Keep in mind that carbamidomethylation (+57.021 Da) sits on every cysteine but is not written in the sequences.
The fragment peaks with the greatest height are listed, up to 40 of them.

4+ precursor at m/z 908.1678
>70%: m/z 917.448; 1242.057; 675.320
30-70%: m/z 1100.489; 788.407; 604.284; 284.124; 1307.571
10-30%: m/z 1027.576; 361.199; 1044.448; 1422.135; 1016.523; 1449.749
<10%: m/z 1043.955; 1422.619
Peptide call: AIYWNDDDKGTTYREEEIPADMVELANEWR
How sure: 90%
Chemical formula: C159H233N41O55S
Intensity explained: 92%
Cleavages seen: 9 of 29
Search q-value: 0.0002
Protein match: Elongation factor G 1 (fusA, Q88QN8)
Order not shown by the fragments: A1-E17, P19-D21, N27-E28, W29-R30
Peak labels: y2+ = 361.199; y4+ = 604.284; y5+ = 675.320; y6+ = 788.407; y7+ = 917.448; y8+ = 1016.523; b17++ = 1043.955; b18++ = 1100.489; b21++ = 1242.057; b22++ = 1307.571; internal PAD = 284.124; b17++ isotope = 1044.448

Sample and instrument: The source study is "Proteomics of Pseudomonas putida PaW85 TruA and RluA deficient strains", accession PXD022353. Sample from Pseudomonas putida KT2440. Recorded for this sample: strain: PaW85 (KT2440 isogenic); material: whole cells; genotype: wild type; medium: M9 glucose + casamino acids; time: mid-log phase. enzyme=trypsin. Tandem mass spectra were obtained on LTQ Orbitrap XL.